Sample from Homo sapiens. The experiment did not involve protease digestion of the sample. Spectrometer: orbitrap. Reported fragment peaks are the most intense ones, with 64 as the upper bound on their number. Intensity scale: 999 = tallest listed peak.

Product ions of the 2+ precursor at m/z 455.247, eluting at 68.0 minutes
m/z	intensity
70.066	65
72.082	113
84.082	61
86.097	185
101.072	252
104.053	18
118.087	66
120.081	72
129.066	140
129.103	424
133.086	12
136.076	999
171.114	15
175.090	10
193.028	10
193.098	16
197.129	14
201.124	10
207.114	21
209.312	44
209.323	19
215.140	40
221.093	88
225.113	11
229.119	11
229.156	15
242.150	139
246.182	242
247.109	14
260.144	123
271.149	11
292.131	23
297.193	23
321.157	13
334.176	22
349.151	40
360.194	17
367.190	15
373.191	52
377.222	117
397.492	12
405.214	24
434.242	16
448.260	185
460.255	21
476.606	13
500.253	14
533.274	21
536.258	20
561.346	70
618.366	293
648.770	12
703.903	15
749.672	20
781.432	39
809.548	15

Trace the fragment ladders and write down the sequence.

Precursor: m/z 455.247; charge: 2+; neutral mass: 908.479 Da.

y ladder, starting at 19.018 for water plus a proton, read from the C-terminus:
y1 118.087: +99.069 = V
y2 246.182: +128.095 = K
y3 377.222: +131.040 = M
y4 448.260: +71.038 = A
y5 561.346: +113.086 = L/I
y6 618.366: +57.020 = G
y7 781.432: +163.066 = Y
What is left from the last y ion to MH+: 128.05 = maybe Q, or A + G; order not shown

The b ladder begins at 1.007 (a proton) and is read from the N-terminus:
b(n) 129.066: +128.059 = maybe Q, or A + G; order not shown
b(n) 292.131: +163.065 = Y
b(n) 349.151: +57.020 = G
b(n) 533.274: +184.123 = maybe A + L/I; order not shown
Gap between the last b ion and the whole peptide (MH+, less water): 358.20 = a stretch that the mass alone does not identify

These steps get as far as [128.059 Da]YGLAMKV, leaving the gaps open. I and L are not distinguished.

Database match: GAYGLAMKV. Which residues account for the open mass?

Gap 128.059 -> GA (128.059)
The whole peptide comes to 908.479 Da, against 908.479 measured.

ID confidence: 0.99
Assignments: [(72.08, "imm V"), (84.08, "imm K-NH3"), (86.10, "imm L/I"), (101.07, "a2"), (104.05, "imm M"), (118.09, "y1"), (129.07, "b2"), (136.08, "imm Y"), (171.11, "internal-GL"), (193.10, "internal-YG-CO"), (221.09, "internal-YG"), (229.16, "y2-NH3"), (242.15, "internal-GLA"), (246.18, "y2"), (260.14, "internal-MK"), (292.13, "b3"), (321.16, "a4"), (334.18, "internal-YGL"), (349.15, "b4"), (360.19, "y3-NH3"), (373.19, "internal-GLAM"), (377.22, "y3"), (405.21, "internal-AYGL"), (448.26, "y4"), (533.27, "b6"), (561.35, "y5"), (618.37, "y6"), (781.43, "y7")]